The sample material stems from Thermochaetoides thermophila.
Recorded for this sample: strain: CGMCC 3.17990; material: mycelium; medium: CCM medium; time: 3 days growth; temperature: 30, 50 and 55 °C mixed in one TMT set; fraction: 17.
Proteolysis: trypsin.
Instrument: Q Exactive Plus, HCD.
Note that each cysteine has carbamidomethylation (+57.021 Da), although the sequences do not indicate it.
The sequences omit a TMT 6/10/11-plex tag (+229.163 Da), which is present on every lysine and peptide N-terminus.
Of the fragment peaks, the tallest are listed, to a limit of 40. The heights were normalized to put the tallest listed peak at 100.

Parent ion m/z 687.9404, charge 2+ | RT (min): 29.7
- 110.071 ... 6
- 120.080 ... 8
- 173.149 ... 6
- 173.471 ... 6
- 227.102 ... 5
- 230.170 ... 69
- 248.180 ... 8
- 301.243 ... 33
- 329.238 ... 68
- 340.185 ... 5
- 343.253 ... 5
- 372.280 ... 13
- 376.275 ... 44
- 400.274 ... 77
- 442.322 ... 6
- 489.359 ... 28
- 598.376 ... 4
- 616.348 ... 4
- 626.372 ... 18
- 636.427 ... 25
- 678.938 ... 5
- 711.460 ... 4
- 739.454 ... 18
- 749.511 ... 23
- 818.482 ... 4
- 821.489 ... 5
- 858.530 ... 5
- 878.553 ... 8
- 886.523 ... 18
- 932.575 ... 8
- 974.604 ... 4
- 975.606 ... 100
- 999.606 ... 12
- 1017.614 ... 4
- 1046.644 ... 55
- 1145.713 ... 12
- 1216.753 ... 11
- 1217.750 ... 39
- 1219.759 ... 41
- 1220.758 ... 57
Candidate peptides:
#1 VAPELFLK 0.99
Mods: only the fixed ones
Elemental formula: C61[13C]8H113N11[15N]2O15
Intensity explained: 74%
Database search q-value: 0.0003
Taxon: Chaetomium thermophilum
Neutral mass: 1373.866 Da
Peak assignments:
| m/z | ion |
|---|---|
| 120.080 | F immonium |
| 227.102 | internal PE |
| 230.170 | intact tag |
| 301.243 | a(1)+ |
| 329.238 | b(1)+ |
| 340.185 | internal PEL |
| 372.280 | a(2)+ |
| 376.275 | y(1)+ |
| 400.274 | b(2)+ |
| 489.359 | y(2)+ |
| 598.376 | a(4)+ |
| 626.372 | b(4)+ |
| 636.427 | y(3)+ |
| 678.938 | parent-H2O++ |
| 711.460 | a(5)+ |
| 739.454 | b(5)+ |
| 749.511 | y(4)+ |
| 858.530 | a(6)+ |
| 878.553 | y(5)+ |
| 886.523 | b(6)+ |
| 975.606 | y(6)+ |
| 999.606 | b(7)+ |
| 1046.644 | y(7)+ |